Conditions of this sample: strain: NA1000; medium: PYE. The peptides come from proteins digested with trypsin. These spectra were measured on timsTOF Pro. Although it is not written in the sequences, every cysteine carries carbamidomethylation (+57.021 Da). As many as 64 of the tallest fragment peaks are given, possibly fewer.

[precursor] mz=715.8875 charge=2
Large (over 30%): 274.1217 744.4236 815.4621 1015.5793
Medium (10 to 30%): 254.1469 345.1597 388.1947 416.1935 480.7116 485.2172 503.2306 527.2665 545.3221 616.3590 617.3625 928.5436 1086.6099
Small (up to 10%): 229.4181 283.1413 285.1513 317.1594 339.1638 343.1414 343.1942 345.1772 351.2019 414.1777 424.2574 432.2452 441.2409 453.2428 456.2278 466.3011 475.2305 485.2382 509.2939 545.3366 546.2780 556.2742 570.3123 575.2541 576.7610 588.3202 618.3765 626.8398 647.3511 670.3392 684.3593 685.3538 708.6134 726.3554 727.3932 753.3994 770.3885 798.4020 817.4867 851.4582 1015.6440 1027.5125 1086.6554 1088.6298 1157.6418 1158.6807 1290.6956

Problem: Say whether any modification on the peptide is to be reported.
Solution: No.

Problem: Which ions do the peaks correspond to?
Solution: 274.1217 is b3 | 343.1942 is AASI internal | 345.1597 is b4 | 416.1935 is b5 | 432.2452 is y4 | 475.2305 is a6 | 485.2172 is b6-H2O | 503.2306 is b6 | 545.3221 is y5 | 616.3590 is y6 | 727.3932 is y7-NH3 | 744.4236 is y7 | 815.4621 is y8 | 928.5436 is y9 | 1015.5793 is y10 | 1086.6099 is y11 | 1157.6418 is y12

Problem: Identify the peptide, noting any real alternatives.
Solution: AAMAASIAQALDGLK
Confidence in the match: 99%

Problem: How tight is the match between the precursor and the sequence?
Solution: The calculated m/z equals 715.8872; accordingly, the error equals +0.4 ppm.

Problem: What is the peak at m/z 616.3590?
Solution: Peak at m/z 616.3590, assigned y6: the last 6 residues (ALDGLK), charge 1+.

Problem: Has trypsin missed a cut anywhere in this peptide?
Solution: Missed cleavages: none.